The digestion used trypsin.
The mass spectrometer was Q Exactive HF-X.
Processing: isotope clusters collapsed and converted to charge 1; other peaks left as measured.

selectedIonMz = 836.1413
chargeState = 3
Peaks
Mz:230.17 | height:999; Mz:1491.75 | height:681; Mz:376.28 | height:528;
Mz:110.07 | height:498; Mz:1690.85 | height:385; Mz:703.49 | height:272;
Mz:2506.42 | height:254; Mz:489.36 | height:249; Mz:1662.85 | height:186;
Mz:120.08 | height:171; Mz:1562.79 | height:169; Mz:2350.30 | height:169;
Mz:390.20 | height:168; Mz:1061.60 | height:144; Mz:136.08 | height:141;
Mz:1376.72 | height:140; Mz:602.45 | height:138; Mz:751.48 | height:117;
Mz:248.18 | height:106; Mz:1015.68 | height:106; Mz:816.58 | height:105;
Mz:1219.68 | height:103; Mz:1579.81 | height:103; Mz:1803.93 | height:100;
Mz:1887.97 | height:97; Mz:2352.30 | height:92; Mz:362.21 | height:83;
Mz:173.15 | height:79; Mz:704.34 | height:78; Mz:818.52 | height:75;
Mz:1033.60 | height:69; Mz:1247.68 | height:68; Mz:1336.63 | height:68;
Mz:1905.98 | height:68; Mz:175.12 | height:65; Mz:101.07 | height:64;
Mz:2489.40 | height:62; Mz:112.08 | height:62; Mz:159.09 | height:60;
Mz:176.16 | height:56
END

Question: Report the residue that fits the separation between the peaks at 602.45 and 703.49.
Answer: Difference 101.04, in line with threonine (T) (residue mass 101.05).

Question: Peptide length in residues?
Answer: 14 residues.

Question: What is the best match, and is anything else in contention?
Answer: {"(tmt)-C(cam)WQK(tmt)WEDAQITLLK(tmt)": "99%"}

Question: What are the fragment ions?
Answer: 101.07 Imm-Q; 159.09 Imm-W; 230.17 whole tag; 362.21 a1; 376.28 y1; 390.20 b1; 489.36 y2; 602.45 y3; 703.49 y4; 704.34 b3; 816.58 y5; 1015.68 y7; 1033.60 a4; 1061.60 b4; 1219.68 a5; 1247.68 b5; 1376.72 b6; 1491.75 b7; 1562.79 b8; 1662.85 a9; 1690.85 b9; 1803.93 b10; 2506.42 p

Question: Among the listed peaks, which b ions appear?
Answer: b1, b3, b4, b5, b6, b7, b8, b9 and b10.

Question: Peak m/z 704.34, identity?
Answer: The signal at m/z 704.34 is annotated b3: the first 3 residues (CWQ), charge 1+.

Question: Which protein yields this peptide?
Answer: Sorting nexin-2 (SNX2, O60749), residues 413 to 426.

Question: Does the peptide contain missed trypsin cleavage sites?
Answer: After K4; 1 in total.